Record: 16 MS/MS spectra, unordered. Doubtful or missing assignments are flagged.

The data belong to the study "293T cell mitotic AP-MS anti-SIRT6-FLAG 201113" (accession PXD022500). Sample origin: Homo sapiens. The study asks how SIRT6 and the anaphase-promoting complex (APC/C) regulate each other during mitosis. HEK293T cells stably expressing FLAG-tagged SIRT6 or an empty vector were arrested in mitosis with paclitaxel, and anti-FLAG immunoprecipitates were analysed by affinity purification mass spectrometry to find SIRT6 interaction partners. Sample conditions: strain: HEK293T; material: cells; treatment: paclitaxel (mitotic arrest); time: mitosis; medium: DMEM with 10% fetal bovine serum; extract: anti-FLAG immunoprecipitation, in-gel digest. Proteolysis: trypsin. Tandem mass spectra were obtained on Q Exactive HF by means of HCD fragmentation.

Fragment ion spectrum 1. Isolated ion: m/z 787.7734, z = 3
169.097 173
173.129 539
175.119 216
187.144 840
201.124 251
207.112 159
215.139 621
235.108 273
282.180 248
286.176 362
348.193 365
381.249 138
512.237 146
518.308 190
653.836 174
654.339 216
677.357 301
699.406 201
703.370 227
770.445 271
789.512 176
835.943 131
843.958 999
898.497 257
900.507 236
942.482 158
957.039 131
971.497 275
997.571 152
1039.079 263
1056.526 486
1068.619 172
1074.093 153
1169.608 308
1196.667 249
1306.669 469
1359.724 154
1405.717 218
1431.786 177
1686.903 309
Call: TLAYLLPAIVHINHQPYLER
Conf.: near certain
Could also be: none
Peak labels:
internal PA: 169.097
y1: 175.119
a2: 187.144
internal AY-CO: 207.112
b2: 215.139
internal AY: 235.108
internal LPA: 282.180
b3: 286.176
internal LAY: 348.193
internal PAIV: 381.249
internal PAIVH: 518.308
y10^2: 653.836
y10^2 13C: 654.339
y5: 677.357
y11^2: 703.370
b14-NH3^2: 770.445
y14^2: 843.958
y15^2: 900.507
y7: 942.482
y16^2: 957.039
y8: 1056.526
y18^2: 1074.093
y9: 1169.608
y10: 1306.669
y11: 1405.717
y14: 1686.903

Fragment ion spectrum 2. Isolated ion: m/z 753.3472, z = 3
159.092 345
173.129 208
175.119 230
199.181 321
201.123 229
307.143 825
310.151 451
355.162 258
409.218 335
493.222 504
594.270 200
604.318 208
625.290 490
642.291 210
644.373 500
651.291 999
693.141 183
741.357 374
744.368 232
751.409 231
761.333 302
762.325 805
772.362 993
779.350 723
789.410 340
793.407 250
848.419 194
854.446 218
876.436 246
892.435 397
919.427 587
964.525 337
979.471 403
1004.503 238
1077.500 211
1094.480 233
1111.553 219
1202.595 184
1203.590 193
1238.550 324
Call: ATHVTDFFTGSDSIQGTWC[Carbamidomethyl]K
Conf.: near certain
Could also be: none
Peak labels:
imm(W): 159.092
internal VT-CO: 173.129
internal VT: 201.123
y2: 307.143
b3: 310.151
b4: 409.218
y3: 493.222
y4: 594.270
b6: 625.290
y5: 651.291
a7: 744.368
y6-H2O: 761.333
y6-NH3: 762.325
b7: 772.362
y6: 779.350
y7: 892.435
b8: 919.427
y8: 979.471
b10: 1077.500
y9: 1094.480
y11: 1238.550

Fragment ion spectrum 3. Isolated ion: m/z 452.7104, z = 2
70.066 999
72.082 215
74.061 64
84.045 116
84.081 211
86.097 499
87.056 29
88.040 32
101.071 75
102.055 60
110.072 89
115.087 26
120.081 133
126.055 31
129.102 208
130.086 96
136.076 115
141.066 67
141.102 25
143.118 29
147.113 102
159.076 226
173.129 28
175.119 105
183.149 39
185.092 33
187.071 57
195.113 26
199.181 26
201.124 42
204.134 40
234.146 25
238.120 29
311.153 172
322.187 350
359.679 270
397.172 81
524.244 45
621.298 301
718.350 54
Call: DAPPSDFR
Conf.: near certain
Could also be: none
Peak labels:
imm(P): 70.066
a1: 88.040
imm(F): 120.081
a2: 159.076
y1: 175.119
internal PS: 185.092
b2: 187.071
internal PP: 195.113
y5^2: 311.153
y2: 322.187
y6^2: 359.679
internal PPSD: 397.172
y4: 524.244
y5: 621.298
y6: 718.350

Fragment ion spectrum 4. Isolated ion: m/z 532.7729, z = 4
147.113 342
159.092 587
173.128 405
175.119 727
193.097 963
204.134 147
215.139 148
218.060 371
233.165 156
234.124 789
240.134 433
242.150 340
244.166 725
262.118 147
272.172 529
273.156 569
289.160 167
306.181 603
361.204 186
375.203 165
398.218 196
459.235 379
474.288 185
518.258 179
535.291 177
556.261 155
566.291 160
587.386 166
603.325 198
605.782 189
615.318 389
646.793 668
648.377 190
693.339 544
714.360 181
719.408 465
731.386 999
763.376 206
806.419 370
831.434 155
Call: GC[Carbamidomethyl]LEQLHHYATVALQYPK
Conf.: very likely
Could also be: none
Peak labels:
y1: 147.113
b2: 218.060
y2: 244.166
y4-NH3: 518.258
y4: 535.291
b11-H2O^2: 646.793
y5: 648.377
y6: 719.408

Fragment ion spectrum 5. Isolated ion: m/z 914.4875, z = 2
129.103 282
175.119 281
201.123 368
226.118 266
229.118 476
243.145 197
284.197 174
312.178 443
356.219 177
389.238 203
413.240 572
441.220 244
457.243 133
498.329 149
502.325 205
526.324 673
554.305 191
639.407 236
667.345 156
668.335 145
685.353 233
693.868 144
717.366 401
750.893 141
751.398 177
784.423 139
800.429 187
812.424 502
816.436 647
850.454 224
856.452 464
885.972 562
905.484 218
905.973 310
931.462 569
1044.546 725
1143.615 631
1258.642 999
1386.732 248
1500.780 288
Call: EVVNKDVLDVYIEHR
Conf.: near certain
Could also be: none
Peak labels:
y1: 175.119
a2: 201.123
b2: 229.118
internal NK: 243.145
y2: 312.178
y3: 441.220
internal VNKD: 457.243
y4: 554.305
b6-H2O: 667.345
b6: 685.353
y11^2: 693.868
y5: 717.366
y12^2: 750.893
y12^2 13C: 751.398
b7: 784.423
y13^2: 800.429
y6: 816.436
precursor-H2O^2: 905.484
precursor-NH3^2: 905.973
y7: 931.462
y8: 1044.546
y9: 1143.615
y10: 1258.642
y11: 1386.732
y12: 1500.780

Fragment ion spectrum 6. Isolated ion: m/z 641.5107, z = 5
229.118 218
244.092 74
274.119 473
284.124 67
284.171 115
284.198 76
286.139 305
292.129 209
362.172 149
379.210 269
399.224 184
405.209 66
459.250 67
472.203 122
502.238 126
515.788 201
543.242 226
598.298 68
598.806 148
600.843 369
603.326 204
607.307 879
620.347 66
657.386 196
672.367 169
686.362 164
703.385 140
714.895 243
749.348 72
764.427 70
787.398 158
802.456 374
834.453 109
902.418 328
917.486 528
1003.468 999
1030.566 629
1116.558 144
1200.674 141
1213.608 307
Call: DLQDAVTELSKEFQEAGEPITDDSTSLHK
Conf.: very likely
Could also be: none
Peak labels:
b2: 229.118
internal QD: 244.092
internal GEP: 284.124
y2: 284.171
internal DAV: 286.139
y11^3: 405.209
b4: 472.203
y9^2: 502.238
b5: 543.242
y11-H2O^2: 598.298
y11^2: 607.307
y6: 672.367
y7: 787.398
y8: 902.418
y9: 1003.468
y10: 1116.558
y11: 1213.608

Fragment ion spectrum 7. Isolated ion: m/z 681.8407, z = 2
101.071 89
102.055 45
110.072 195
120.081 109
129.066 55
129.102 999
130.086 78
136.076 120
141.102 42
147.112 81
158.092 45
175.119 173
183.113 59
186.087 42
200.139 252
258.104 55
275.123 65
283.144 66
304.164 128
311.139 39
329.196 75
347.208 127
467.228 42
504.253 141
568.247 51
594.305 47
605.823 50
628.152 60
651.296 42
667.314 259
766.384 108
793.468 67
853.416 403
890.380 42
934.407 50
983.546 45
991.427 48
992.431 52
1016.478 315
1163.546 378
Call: AKFYSVYGSGQR
Conf.: very likely
Could also be: none
Peak labels:
imm(Q): 101.071
imm(F): 120.081
imm(Y): 136.076
y1-NH3: 158.092
y1: 175.119
b2-NH3: 183.113
internal GQ: 186.087
b2: 200.139
internal FY-CO: 283.144
internal FY: 311.139
b3-H2O: 329.196
b3: 347.208
y5: 504.253
y6: 667.314
y7: 766.384
y8: 853.416
y9: 1016.478
y10: 1163.546

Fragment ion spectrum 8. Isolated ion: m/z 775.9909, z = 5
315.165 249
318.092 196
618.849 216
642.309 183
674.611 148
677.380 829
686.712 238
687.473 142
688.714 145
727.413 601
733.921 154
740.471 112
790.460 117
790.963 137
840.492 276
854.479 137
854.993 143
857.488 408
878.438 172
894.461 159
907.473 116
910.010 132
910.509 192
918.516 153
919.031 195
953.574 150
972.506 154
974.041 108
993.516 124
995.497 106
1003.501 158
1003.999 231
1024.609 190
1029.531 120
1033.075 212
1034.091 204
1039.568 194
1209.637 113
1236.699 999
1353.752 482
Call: SSVGETVYGGSDELSDDITQQQLLPGVKDPNLWTVK
Conf.: toss-up
Could also be: none
Peak labels:
internal SDD: 318.092
b7-H2O: 642.309
y12^2: 677.380
y13^2: 733.921
y14^2: 790.460
y14^2 13C: 790.963
y7: 857.488
y16-NH3^2: 910.010
y16-NH3^2 13C: 910.509
y16^2: 918.516
y8: 972.506
y17-NH3^2: 974.041
y18^2: 1033.075
y12: 1353.752

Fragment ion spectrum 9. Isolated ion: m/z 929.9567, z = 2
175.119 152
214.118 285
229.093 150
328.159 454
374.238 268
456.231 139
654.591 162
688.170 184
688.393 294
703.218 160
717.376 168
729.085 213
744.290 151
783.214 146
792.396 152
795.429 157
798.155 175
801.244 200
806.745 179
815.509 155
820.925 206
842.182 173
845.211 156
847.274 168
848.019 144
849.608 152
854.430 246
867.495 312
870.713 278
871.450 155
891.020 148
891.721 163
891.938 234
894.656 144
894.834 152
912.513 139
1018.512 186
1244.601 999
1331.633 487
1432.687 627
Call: VNNVTSPEFTSVQHGSR
Conf.: near certain
Could also be: none
Peak labels:
y1: 175.119
b2: 214.118
b3: 328.159
y4: 456.231
y8: 871.450
y9: 1018.512
y11: 1244.601
y12: 1331.633
y13: 1432.687

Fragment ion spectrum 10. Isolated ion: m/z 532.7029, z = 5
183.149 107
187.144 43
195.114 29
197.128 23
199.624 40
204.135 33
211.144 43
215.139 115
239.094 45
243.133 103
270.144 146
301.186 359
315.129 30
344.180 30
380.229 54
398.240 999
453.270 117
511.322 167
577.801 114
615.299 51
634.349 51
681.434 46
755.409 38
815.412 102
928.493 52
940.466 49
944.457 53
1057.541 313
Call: LTEVKDELEPLLELVEQGIIPPGK
Conf.: near certain
Could also be: none
Peak labels:
internal PL-CO: 183.149
a2: 187.144
internal PP: 195.114
b2-H2O: 197.128
y4^2: 199.624
y2: 204.135
internal PL: 211.144
b2: 215.139
internal EL: 243.133
y3: 301.186
internal EQG: 315.129
b3: 344.180
y4-H2O: 380.229
y4: 398.240
internal LEPL: 453.270
y5: 511.322
b10^2: 577.801
b11^2: 634.349
y7: 681.434
b13^2: 755.409
b7: 815.412
b8: 928.493
b9: 1057.541

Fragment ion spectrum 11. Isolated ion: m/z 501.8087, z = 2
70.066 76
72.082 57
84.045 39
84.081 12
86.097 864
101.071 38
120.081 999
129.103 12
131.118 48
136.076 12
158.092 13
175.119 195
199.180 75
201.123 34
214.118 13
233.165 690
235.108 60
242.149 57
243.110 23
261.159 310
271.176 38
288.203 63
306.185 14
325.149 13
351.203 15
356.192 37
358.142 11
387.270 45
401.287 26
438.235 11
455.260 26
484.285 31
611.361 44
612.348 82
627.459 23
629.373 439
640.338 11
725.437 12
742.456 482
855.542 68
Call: FLIQNVLR
Conf.: near certain
Could also be: none
Peak labels:
imm(V): 72.082
imm(Q-NH3): 84.045
imm(L/I): 86.097
imm(Q): 101.071
imm(F): 120.081
y1-NH3: 158.092
y1: 175.119
internal NV: 214.118
a2: 233.165
internal IQ: 242.149
internal QN: 243.110
b2: 261.159
y2-NH3: 271.176
y2: 288.203
internal IQN: 356.192
y3: 387.270
internal IQNV: 455.260
y5-NH3: 612.348
y5: 629.373
y6-NH3: 725.437
y6: 742.456
y7: 855.542

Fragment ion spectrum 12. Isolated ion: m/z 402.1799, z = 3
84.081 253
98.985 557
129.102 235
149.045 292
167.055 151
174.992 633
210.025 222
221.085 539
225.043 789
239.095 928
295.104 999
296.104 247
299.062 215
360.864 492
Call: MEPC[Carbamidomethyl]AAWSPR
Conf.: toss-up
Could also be: none
Peak labels: none

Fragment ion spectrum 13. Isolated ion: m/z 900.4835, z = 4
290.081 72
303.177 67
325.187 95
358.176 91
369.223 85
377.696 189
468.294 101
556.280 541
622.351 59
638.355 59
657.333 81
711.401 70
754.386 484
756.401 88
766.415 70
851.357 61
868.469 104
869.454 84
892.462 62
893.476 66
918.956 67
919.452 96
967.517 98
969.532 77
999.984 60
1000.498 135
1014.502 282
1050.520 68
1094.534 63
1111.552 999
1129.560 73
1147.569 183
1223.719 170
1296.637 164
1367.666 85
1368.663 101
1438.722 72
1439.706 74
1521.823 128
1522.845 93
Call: LTVDGAAKPPLAASTGAPGAVTTLAAGQPPYPPQEQR
Conf.: very likely
Could also be: none
Peak labels:
y2: 303.177
internal PGAV: 325.187
internal PPY: 358.176
y6^2: 377.696
y9^2: 556.280
b14-NH3^2: 638.355
y5: 657.333
y6: 754.386
y8: 1014.502
y9-NH3: 1094.534
y9: 1111.552
y11: 1296.637
y12: 1367.666
y12 13C: 1368.663
y13: 1438.722
b17: 1521.823

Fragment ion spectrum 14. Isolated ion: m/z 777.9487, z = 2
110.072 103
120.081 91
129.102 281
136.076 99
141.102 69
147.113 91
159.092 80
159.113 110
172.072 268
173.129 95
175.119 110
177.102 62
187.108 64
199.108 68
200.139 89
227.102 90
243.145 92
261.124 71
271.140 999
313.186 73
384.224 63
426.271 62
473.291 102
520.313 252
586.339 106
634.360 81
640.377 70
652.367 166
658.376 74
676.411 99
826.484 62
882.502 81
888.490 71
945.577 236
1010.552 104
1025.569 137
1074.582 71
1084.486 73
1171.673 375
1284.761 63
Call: NGVIPEPSKLPYIK
Conf.: very likely
Could also be: none
Peak labels:
y1-H2O: 129.102
imm(Y): 136.076
y1: 147.113
b2: 172.072
internal PE-CO: 199.108
internal PE: 227.102
a3: 243.145
internal PY: 261.124
b3: 271.140
internal PSK: 313.186
b4: 384.224
internal PSKL: 426.271
y8^2: 473.291
y4: 520.313
y10^2: 586.339
internal PEPSKL: 652.367
y8: 945.577
y10: 1171.673
y11: 1284.761

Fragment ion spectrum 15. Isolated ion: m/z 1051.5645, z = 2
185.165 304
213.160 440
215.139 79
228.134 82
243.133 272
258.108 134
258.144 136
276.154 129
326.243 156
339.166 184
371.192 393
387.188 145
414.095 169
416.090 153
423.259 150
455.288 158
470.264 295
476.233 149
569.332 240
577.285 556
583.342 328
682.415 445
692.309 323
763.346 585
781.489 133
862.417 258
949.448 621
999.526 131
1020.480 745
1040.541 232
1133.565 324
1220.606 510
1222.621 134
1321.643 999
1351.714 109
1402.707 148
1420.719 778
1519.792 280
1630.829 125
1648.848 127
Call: LVLEQVVTSIASVADTAEEK
Conf.: near certain
Could also be: none
Peak labels:
a2: 185.165
b2: 213.160
internal LE-CO: 215.139
internal QV: 228.134
internal LE: 243.133
internal EQ: 258.108
y2-H2O: 258.144
y2: 276.154
b3: 326.243
internal LEQ: 371.192
y3-H2O: 387.188
b4: 455.288
internal VLEQ: 470.264
y4: 476.233
y5: 577.285
b5: 583.342
b6: 682.415
y6: 692.309
y7: 763.346
b7: 781.489
y8: 862.417
y9: 949.448
y10: 1020.480
y11: 1133.565
y12: 1220.606
y13: 1321.643
y14-H2O: 1402.707
y14: 1420.719
y15: 1519.792
y16-NH3: 1630.829

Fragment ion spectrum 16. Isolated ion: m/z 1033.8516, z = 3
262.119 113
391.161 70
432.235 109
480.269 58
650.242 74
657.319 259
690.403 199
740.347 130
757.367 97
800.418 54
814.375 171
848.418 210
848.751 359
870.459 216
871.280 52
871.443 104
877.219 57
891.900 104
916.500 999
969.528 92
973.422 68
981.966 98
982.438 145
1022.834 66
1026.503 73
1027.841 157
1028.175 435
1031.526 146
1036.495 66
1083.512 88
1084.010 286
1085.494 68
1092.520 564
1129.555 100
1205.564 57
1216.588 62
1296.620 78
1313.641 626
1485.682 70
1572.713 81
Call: QLSIDTRPFRPASEGNPSDDPEPLPAHR
Conf.: toss-up
Could also be: none
Peak labels:
y4: 480.269
y6: 690.403
y8: 916.500
precursor-H2O^3: 1027.841
precursor-NH3^3: 1028.175
y9: 1031.526
b20-H2O^2: 1083.512
b20-NH3^2: 1084.010
b20^2: 1092.520
b22^2: 1205.564